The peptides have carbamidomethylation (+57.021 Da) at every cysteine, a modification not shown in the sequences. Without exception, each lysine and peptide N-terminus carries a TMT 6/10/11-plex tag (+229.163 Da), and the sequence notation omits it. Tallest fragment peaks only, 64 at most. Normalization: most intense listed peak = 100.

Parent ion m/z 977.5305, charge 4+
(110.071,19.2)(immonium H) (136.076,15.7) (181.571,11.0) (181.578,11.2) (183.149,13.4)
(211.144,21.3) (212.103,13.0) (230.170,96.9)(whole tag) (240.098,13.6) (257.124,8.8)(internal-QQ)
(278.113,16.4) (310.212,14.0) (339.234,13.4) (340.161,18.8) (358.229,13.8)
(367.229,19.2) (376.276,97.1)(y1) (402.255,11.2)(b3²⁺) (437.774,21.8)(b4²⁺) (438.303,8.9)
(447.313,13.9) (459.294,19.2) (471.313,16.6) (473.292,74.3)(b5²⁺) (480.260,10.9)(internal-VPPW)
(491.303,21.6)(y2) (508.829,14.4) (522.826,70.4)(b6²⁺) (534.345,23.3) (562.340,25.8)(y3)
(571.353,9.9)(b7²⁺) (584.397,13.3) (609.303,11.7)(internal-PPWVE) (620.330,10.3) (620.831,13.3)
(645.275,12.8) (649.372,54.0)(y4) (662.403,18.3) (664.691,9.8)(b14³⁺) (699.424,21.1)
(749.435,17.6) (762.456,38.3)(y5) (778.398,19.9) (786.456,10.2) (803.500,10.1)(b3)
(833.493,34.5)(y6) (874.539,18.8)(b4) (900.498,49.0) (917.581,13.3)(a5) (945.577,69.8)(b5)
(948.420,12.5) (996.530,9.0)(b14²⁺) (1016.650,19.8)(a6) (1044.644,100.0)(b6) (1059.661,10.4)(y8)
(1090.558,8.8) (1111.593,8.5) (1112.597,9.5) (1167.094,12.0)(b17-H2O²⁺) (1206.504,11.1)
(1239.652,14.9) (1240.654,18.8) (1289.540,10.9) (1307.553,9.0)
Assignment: KSEAAVPPWVESHDEETIQQQILALSADK
Match confidence: 90%
Alternative assignments: none found
Formula: C165[13C]12H283N40[15N]3O55; Calculated monoisotopic mass: 3906.0983 Da; Precursor error: -1.4 ppm; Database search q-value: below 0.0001; Protein: Synapse-associated protein 1 (Syap1, Q9D5V6); Position in protein: 133-161; Species: Mus musculus; Neutral mass: 3906.093 Da; Residues the ladder does not order: K1-E3, P8-D14, E15-Q21

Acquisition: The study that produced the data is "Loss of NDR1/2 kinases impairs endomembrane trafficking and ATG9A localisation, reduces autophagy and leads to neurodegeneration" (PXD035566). Taxon: Mus musculus. Proteins were proteolysed with trypsin. The fragmentation method was HCD, and the measurements were made on Orbitrap Eclipse.